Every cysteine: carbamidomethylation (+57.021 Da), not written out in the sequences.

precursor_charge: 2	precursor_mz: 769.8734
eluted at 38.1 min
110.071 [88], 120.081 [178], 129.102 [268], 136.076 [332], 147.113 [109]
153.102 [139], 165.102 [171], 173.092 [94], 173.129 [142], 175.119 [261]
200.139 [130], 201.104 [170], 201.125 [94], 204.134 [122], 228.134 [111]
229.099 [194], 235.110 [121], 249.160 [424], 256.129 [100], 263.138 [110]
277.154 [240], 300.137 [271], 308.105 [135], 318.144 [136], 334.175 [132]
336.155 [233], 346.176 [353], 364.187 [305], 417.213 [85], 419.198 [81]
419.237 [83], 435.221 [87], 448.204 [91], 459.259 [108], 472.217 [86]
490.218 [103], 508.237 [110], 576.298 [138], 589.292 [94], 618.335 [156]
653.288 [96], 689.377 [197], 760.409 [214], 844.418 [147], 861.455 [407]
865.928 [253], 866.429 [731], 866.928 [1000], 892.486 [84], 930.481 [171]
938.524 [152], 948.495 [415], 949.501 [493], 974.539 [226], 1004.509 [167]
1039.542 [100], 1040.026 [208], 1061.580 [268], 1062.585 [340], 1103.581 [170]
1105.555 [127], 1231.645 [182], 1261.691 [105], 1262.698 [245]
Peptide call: FCQELTAAAQPFR
ID confidence: very strong
Could also be: n/a
Mods: only the fixed ones
Formula: C68H103N19O20S
Theoretical neutral mass: 1537.7347 Da
Precursor mass error: -1.6 ppm
Matched intensity: 17%
Backbone bonds with an ion: 9 of 12
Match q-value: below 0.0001
Observed mass: 1537.732 Da
Identified fragments:
y1 175.119
y3 419.237
y5 618.335
y6 689.377
y7 760.409
y8 861.455
y9 974.539
y10 1103.581
y11 1231.645
b2 308.105
immonium F 120.081
Apparently also in the isolation window: LYSILGTTLKDEGK [z=2] - y1 147.113, y2 204.134, b2 277.154, b3 364.187, y4 448.204, y5 576.298, y9 948.495, y10 1061.580, y12 1261.691

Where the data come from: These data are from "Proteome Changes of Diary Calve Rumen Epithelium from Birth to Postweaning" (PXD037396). Taxon: Bos taurus. The study follows how the rumen epithelium of dairy calves changes in protein make-up from birth to after weaning. Male Holstein calves were sampled at day 0, 30, 60 and 90 of age, five per age. Their rumen epithelium was profiled by label-free shotgun proteomics. Conditions of this sample: strain: Holstein; material: rumen epithelium. The proteins were cleaved with trypsin. MS instrument: Q Exactive HF | fragmentation: HCD.